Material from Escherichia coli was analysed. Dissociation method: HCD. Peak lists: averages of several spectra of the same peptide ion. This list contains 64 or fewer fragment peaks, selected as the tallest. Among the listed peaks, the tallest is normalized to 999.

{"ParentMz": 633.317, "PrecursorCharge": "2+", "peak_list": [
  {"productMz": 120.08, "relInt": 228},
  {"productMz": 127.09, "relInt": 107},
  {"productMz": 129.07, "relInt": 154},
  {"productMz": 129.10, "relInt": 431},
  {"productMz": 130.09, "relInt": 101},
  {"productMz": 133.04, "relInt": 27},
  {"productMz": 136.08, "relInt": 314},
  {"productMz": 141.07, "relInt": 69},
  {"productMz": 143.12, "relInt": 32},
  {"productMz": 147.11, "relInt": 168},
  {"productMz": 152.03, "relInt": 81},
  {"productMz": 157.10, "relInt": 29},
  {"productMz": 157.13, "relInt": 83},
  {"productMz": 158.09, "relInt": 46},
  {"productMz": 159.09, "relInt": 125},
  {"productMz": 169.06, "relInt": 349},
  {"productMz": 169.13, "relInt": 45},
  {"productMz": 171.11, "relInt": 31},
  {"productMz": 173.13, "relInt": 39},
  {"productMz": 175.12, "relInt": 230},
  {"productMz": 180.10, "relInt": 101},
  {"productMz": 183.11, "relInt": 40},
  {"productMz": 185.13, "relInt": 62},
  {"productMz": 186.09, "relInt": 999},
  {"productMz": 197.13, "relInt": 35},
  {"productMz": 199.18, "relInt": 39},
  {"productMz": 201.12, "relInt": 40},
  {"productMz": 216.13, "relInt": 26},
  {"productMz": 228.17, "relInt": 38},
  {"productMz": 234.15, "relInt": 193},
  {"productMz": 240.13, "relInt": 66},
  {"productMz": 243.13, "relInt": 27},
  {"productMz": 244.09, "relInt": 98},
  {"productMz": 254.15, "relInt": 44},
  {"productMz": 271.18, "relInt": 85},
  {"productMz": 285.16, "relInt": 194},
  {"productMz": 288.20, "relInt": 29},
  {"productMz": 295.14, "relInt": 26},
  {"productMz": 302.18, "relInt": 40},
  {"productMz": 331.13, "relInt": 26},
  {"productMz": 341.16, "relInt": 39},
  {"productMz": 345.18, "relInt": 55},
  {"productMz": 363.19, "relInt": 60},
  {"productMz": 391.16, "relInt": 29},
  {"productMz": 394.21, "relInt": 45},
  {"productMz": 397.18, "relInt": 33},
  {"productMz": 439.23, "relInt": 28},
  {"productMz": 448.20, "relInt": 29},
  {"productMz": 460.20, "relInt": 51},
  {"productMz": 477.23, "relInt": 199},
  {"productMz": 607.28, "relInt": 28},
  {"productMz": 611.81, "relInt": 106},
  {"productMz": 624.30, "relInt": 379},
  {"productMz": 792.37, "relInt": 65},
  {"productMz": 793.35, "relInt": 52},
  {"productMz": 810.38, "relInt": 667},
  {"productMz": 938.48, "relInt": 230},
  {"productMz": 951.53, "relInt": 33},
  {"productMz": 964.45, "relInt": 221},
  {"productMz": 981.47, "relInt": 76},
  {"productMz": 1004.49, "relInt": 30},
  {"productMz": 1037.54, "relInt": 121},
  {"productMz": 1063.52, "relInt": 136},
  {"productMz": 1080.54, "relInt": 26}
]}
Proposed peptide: GQVK[Carbamyl]WFNESK
How sure: very strong, 99%
Modifications: carbamylation on K4
Formula: C57H84N16O17
Matched peaks:
* 147.11 = y1
* 234.15 = y2
* 363.19 = y3
* 477.23 = y4
* 624.30 = y5
* 810.38 = y6
* 981.47 = y7
* 1080.54 = y8
* 186.09 = b2
* 285.16 = b3
* 129.10 = y1-H2O
* 130.09 = y1-NH3
* 216.13 = y2-H2O
* 345.18 = y3-H2O
* 460.20 = y4-NH3
* 607.28 = y5-NH3
* 792.37 = y6-H2O
* 793.35 = y6-NH3
* 397.18 = y6-NH3²⁺
* 964.45 = y7-NH3
* 1063.52 = y8-NH3
* 169.06 = b2-NH3
* 439.23 = b4-NH3
* 158.09 = a2
* 244.09 = internal-NE
* 271.18 = internal-VK[Carbamyl]
* 331.13 = internal-NES
* 391.16 = internal-FNE
* 448.20 = internal-WFN
* 120.08 = imm F
* 159.09 = imm W